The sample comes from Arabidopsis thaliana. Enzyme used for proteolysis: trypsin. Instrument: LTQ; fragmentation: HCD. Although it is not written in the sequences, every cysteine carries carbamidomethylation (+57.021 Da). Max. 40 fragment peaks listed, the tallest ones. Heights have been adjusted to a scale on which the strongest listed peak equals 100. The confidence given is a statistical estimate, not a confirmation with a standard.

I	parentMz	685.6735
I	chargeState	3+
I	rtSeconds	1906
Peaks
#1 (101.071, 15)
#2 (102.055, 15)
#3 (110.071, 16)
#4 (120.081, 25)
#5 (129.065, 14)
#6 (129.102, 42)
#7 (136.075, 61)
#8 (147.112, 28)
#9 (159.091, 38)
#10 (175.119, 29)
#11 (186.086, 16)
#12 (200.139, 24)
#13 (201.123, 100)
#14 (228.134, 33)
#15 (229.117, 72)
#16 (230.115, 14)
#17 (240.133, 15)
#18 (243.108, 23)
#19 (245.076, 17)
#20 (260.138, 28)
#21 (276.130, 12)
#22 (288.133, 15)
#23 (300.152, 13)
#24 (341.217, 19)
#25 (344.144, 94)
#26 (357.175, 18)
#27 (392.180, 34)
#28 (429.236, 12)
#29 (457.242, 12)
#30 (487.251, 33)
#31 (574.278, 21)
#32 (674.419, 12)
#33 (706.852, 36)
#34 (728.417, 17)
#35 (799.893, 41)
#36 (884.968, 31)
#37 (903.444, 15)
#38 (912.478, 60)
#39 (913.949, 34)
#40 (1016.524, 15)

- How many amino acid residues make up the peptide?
  17 residues long.

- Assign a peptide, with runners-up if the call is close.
  VEDLWDEQKPQLSPNEK, probability 0.99

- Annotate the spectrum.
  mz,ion
201.123,a2
344.144,b3
229.117,b2
912.478,y8
129.102,y1-18
799.893,y13^2
159.091,immonium W
706.852,y12^2
913.949,y15^2
487.251,y4
147.112,y1
574.278,y5
245.076,internal-ED
102.055,immonium E
101.071,immonium Q

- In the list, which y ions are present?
  y1, y4, y5, y8, y12, y13 and y15.

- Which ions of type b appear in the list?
  b2 and b3.

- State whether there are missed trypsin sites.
  Missed sites: 0.